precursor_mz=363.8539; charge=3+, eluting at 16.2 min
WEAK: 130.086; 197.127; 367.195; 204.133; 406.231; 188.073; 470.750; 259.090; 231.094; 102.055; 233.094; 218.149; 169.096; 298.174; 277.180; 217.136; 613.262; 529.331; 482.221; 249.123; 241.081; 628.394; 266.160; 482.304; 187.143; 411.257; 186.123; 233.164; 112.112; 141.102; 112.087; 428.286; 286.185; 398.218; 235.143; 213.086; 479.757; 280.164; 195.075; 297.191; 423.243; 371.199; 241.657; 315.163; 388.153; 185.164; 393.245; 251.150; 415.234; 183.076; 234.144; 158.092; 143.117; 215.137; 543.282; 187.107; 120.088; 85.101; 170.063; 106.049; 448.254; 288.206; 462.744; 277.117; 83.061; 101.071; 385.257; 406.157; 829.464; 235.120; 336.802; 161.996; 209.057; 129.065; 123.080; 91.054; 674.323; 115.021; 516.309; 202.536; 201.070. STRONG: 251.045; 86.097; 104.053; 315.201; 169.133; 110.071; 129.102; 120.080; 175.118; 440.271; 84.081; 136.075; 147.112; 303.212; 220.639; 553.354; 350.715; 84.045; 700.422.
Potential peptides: {"MEEFLHKR": "99%"}
Elemental formula: C48H76N14O13S
Error: -3.5 ppm
Explained intensity: 50%
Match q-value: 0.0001
Source protein: Negative regulator of genetic competence ClpC/MecB (clpC, A0A0K2GD33)
Position in protein: 499-506
Residues whose order the peaks leave open: none
Peaks accounted for: immonium E-H2O at 84.045, immonium K-NH3 at 84.081, immonium L/I at 86.097, immonium E at 102.055, immonium M at 104.053, immonium H at 110.071, immonium R-NH3 at 112.087, immonium F at 120.080, y1-NH3 at 158.092, y1 at 175.118, y3²⁺ at 220.639, int EE-CO at 231.094, a2 at 233.094, y5³⁺ at 234.144, int EE-H2O at 241.081, int EF-CO at 249.123, int LH at 251.150, int EE at 259.090, int HK at 266.160, int EF at 277.117, y4²⁺ at 277.180, y2-NH3 at 286.185, y2 at 303.212, y5²⁺ at 350.715, int FLH at 398.218, int EEF at 406.157, y6-H2O²⁺ at 406.231, y6²⁺ at 415.234, y3-NH3 at 423.243, y3 at 440.271, y7-H2O²⁺ at 470.750, y7²⁺ at 479.757, y4 at 553.354, y5 at 700.422, y6 at 829.464

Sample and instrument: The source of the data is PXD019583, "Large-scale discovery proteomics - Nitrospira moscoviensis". The material is from Nitrospira moscoviensis. The sample: run type: fraction series; strain: M-1; genome: NZ_CP011801.1; material: cells; medium: NOB mineral salts medium with nitrite; setting: membrane bioreactor, steady state; extract: soluble protein fraction, high pH reversed-phase fractionated; fraction: high pH fraction 4. The digestion used trypsin. Acquisition was done on Q Exactive.